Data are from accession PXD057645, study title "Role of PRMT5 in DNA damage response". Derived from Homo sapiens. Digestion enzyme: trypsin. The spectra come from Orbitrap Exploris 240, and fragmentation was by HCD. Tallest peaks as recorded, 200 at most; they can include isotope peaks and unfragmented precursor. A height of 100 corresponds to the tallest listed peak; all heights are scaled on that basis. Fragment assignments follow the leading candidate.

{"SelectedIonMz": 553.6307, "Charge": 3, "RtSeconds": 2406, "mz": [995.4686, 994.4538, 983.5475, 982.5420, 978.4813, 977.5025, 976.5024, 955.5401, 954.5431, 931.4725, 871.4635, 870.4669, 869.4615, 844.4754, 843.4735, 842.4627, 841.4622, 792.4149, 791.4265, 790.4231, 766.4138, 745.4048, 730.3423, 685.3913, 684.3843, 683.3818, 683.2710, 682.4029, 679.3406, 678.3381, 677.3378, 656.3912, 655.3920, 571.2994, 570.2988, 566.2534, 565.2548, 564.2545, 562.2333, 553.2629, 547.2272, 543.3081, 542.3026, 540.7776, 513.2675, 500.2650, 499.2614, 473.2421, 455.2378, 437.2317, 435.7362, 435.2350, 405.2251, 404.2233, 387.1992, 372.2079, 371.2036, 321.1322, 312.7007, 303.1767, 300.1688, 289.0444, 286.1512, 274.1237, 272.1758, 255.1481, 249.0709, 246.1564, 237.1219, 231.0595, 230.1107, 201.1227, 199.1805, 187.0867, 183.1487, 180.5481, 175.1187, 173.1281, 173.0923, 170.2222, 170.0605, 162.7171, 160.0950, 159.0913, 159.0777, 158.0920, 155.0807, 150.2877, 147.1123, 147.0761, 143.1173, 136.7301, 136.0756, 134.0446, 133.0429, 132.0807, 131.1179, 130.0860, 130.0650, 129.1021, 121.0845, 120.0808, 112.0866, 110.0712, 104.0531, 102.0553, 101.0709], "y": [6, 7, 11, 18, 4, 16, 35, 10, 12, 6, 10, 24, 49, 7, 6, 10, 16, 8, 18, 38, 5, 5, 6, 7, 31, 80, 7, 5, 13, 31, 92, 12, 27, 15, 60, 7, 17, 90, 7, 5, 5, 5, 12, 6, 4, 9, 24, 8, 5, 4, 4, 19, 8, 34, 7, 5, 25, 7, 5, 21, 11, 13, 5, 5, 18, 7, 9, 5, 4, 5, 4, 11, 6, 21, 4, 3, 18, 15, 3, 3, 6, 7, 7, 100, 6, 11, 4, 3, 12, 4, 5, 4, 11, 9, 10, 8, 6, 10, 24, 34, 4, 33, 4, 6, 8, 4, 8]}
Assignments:
- 175.12: y1
- 246.16: y2
- 303.18: y3
- 404.22: y4
- 564.25: y5
- 677.34: y6
- 790.42: y7
- 976.50: y8
- 371.20: b3
- 499.26: b4
- 570.30: b5
- 683.38: b6
- 869.46: b7
- 435.24: b7²⁺
- 982.54: b8
- 158.09: y1-NH3
- 286.15: y3-NH3
- 387.20: y4-NH3
- 547.23: y5-NH3
- 120.08: b2-NH3²⁺
- 542.30: a5
- 655.39: a6
- 841.46: a7
- 159.08: int TG
- 272.18: int IW-CO
- 274.12: int LC[Carbamidomethyl]
- 300.17: int IW
- 101.07: Imm-Q
- 112.09: Imm-R-NH3
- 133.04: Imm-C(cam)
- 159.09: Imm-W
- 160.10: Imm-W 13C
- 372.21: b3 13C
- 405.23: y4 13C
- 435.74: b7²⁺ 13C
- 500.27: b4 13C
- 543.31: a5 13C
- 565.25: y5 13C
- 566.25: y5 13C2
- 571.30: b5 13C
- 656.39: a6 13C
- 678.34: y6 13C
- 679.34: y6 13C2
- 684.38: b6 13C
- 685.39: b6 13C2
- 791.43: y7 13C
- 842.46: a7 13C
- 843.47: a7 13C2
- 870.47: b7 13C
- 871.46: b7 13C2
- 977.50: y8 13C
- 983.55: b8 13C
Peptide call: RVN[Deamidated]QAIWLLC[Carbamidomethyl]TGAR
Confidence: fairly high
Chemical formula: C72H119N23O20S; Monoisotopic mass: 1657.8722 Da; Share of listed intensity explained: 74%; Backbone bonds with an ion: 11 of 13; Neutral mass: 1657.870 Da; Stretches of unproven order: R1-N3